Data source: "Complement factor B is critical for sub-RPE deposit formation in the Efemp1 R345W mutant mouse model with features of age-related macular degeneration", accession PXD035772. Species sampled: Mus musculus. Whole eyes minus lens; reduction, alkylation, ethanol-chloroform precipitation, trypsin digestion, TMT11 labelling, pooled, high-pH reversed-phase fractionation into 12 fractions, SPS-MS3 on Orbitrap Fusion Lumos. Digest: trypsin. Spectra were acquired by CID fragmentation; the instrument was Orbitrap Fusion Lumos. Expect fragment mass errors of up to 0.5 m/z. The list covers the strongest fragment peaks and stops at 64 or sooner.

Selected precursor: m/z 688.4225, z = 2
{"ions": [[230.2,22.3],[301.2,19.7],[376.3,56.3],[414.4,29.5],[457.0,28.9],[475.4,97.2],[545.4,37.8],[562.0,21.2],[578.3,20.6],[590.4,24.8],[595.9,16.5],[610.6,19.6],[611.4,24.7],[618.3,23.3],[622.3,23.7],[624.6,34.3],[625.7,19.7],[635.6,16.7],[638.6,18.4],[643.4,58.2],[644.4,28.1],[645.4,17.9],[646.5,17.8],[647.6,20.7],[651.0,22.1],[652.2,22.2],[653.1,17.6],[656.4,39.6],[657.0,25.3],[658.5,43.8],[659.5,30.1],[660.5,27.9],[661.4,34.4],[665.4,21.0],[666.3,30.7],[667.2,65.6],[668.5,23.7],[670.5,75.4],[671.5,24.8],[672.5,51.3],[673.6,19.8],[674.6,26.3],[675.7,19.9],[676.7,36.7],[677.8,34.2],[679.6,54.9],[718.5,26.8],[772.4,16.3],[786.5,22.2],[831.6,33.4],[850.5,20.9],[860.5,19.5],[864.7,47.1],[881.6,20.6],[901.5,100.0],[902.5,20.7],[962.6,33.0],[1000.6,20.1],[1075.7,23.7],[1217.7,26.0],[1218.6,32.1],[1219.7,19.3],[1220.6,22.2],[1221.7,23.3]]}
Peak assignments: 301.2 b1; 376.3 y1; 414.4 b2; 475.4 y2; 545.4 b3; 590.4 y3; 658.5 b4; 679.6 precursor-H2O^2; 718.5 y4; 786.5 b5; 831.6 y5; 901.5 b6; 902.5 b6 iso1; 962.6 y6; 1000.6 b7; 1075.7 y7
Candidate: [TMT6plex]-ALMLQDVK[TMT6plex] (confident, 99%)
Formula: C56[13C]8H112N12[15N]2O16S | Intensity explained: 33% | Bond coverage: 7 of 7 | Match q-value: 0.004 | Measured neutral mass: 1374.830 Da